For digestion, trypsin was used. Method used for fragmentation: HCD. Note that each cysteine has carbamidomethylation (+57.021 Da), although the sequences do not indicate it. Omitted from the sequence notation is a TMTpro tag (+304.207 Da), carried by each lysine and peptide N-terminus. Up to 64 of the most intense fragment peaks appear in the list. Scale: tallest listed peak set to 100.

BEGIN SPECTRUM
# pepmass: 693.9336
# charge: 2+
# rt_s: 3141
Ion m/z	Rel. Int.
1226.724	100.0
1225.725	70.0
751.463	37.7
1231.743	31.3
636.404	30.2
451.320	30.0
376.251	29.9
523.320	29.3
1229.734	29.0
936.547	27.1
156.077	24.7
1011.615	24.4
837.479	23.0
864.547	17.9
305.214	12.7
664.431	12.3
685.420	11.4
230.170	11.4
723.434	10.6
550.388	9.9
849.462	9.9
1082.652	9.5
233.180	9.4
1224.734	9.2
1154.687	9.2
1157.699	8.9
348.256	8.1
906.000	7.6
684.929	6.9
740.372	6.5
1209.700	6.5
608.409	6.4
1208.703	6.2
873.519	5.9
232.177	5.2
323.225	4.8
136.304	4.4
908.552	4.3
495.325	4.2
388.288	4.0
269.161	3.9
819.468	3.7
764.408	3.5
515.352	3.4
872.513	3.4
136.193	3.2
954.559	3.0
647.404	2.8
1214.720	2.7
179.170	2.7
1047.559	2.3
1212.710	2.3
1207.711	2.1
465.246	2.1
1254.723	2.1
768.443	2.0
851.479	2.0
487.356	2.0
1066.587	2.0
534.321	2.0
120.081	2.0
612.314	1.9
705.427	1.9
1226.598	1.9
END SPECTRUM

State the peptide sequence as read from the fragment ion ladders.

At charge 2+, a precursor m/z of 693.9336 gives a neutral mass of 1385.853 Da.

Starting from water plus a proton (19.018), the y series reads from the C-terminus:
y1 451.320: +432.302 = K(+304.21)
y2 550.388: +99.068 = V
y3 664.431: +114.043 = N
y4 751.463: +87.032 = S
y5 864.547: +113.084 = L/I
y6 1011.615: +147.068 = F
Step from the final y ion to the whole peptide (MH+): 375.24 = A with the terminal +304.21

We read the b series from the N-terminus, starting from a proton (1.007):
b1 376.251: +375.244 = A with the terminal +304.21
b2 523.320: +147.069 = F
b3 636.404: +113.084 = L/I
b4 723.434: +87.030 = S
b5 837.479: +114.045 = N
b6 936.547: +99.068 = V
Step from the final b ion to the whole peptide (MH+ - H2O): 432.30 = K(+304.21)

AFISNVK is the matched peptide, and its calculated mass is 1385.853 Da. The masses do not tell L from I, so that choice is not read from the ladders.

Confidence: confident, 99%
Ions assigned: 451.32 -> y1, 550.39 -> y2, 664.43 -> y3, 751.46 -> y4, 864.55 -> y5, 1011.62 -> y6, 376.25 -> b1, 523.32 -> b2, 636.40 -> b3, 723.43 -> b4, 837.48 -> b5, 936.55 -> b6, 647.40 -> y3-NH3, 705.43 -> b4-H2O, 819.47 -> b5-H2O, 348.26 -> a1, 495.33 -> a2, 608.41 -> a3, 908.55 -> a6, 684.93 -> p-H2O^2+, 685.42 -> p-NH3^2+, 120.08 -> imm. F, 305.21 -> whole tag